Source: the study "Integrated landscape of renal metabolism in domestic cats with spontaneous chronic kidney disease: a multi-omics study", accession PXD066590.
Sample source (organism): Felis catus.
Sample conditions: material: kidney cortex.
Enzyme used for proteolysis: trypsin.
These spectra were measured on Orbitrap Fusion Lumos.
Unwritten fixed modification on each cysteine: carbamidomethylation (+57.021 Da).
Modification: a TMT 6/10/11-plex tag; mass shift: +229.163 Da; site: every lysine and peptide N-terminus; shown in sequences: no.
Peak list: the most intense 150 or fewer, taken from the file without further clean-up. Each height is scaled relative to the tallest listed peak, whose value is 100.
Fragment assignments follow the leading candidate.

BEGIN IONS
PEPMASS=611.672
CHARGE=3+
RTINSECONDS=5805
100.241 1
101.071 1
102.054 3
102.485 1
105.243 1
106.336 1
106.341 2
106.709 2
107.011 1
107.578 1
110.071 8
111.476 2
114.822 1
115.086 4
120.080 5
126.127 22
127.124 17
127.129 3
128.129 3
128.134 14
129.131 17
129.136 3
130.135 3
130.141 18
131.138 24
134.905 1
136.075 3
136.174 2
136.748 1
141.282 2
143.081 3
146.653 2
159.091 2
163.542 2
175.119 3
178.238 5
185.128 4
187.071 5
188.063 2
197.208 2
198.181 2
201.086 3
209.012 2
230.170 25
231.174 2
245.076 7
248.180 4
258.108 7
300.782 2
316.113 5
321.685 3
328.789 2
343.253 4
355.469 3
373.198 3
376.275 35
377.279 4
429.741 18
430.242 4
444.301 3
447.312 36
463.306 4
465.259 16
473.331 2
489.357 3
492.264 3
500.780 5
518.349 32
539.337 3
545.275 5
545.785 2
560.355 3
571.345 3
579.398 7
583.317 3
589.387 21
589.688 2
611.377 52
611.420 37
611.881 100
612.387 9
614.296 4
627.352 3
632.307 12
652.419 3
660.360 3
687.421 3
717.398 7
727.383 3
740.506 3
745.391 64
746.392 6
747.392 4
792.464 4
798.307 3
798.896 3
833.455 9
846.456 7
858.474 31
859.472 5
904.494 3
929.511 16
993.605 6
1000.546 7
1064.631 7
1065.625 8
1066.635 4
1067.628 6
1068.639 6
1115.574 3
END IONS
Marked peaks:
mz,ion
376.275,y1+
447.312,y2+
518.349,y3+
589.387,y4+
833.455,y6+
904.494,y7+
545.275,b3+
632.307,b4+
745.391,b5+
858.474,b6+
929.511,b7+
1000.546,b8+
1115.574,b9+
614.296,b4-H2O+
727.383,b5-H2O+
717.398,a5+
115.086,internal AA-CO
143.081,internal AA
185.128,internal LA
187.071,internal AD
201.086,internal EA
245.076,internal ED
258.108,internal AAD
316.113,internal ADE
102.054,imm. E
230.170,tag ion
126.127,reporter
127.124,reporter
127.129,reporter
128.129,reporter
128.134,reporter
129.131,reporter
129.136,reporter
130.135,reporter
130.141,reporter
131.138,reporter
231.174,tag ion M+1
377.279,y1+ M+1
746.392,b5+ M+1
747.392,b5+ M+2
859.472,b6+ M+1
Proposed sequence: AEDSLLAADEAAAK, probability 0.99
Mods: only the fixed ones
Formula: C73[13C]8H135N17[15N]2O28
Calculated monoisotopic mass: 1831.9933 Da
Share of listed intensity explained: 54%
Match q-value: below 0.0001
Species: Felis catus
Observed mass: 1831.994 Da
Order taken from the database: A1-D3